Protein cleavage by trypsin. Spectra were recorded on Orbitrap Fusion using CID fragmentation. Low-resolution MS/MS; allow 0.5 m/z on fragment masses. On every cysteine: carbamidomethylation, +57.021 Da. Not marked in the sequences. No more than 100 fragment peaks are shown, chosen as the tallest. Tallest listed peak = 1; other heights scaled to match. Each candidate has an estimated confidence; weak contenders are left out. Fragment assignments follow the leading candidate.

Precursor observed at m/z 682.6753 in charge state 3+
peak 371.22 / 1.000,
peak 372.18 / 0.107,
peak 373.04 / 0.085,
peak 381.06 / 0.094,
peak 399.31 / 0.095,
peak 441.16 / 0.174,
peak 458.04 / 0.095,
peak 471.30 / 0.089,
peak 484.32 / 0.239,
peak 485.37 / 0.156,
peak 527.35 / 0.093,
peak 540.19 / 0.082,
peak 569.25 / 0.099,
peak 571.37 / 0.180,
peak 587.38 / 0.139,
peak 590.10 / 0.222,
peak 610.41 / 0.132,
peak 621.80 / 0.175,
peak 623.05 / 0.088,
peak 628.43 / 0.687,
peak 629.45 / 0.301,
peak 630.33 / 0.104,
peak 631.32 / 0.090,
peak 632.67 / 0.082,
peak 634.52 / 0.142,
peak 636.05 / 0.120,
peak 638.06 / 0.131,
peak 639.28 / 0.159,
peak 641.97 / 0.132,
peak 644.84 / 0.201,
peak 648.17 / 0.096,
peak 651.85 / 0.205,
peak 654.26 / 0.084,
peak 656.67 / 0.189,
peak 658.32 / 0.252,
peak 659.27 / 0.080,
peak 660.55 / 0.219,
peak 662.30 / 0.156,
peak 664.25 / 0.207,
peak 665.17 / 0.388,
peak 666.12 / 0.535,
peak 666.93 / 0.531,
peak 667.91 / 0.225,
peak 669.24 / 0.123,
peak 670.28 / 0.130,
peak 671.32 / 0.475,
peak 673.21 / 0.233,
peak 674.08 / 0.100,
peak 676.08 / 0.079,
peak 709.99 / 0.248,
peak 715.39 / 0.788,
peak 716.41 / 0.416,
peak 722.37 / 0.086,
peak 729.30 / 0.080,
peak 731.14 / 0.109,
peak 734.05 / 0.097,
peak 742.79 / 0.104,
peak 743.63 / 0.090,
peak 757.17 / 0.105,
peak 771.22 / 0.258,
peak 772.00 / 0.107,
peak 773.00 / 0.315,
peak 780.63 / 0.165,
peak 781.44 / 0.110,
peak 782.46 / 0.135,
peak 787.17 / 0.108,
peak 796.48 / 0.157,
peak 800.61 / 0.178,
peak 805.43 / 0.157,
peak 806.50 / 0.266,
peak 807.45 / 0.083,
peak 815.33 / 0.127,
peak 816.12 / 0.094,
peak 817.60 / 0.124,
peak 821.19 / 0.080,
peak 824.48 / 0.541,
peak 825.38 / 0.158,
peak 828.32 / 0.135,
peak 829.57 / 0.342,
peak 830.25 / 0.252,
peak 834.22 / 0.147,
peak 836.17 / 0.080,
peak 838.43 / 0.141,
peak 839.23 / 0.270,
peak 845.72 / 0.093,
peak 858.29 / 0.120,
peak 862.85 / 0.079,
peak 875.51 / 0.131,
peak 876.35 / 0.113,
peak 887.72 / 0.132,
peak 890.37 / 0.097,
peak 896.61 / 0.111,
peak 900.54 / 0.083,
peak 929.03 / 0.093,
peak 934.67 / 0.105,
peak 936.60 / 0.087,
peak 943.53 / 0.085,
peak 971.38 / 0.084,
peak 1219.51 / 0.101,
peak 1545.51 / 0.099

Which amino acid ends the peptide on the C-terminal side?
Arginine (R)

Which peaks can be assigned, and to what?
371.22 (y3) | 484.32 (y4) | 571.37 (y5) | 628.43 (y6) | 715.39 (y7) | 828.32 (y8) | 815.33 (y16²⁺) | 676.08 (b7) | 805.43 (b8) | 666.12 (b13²⁺) | 709.99 (b14²⁺) | 838.43 (b17²⁺) | 936.60 (b19²⁺) | 858.29 (b9-H2O) | 729.30 (b15-H2O²⁺) | 773.00 (b16-H2O²⁺) | 829.57 (b17-H2O²⁺) | 372.18 (y3 13C) | 629.45 (y6 13C) | 716.41 (y7 13C)

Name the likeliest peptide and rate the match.
EASEAGMEALDNLSGSIPVR
Assignment confidence: 0.99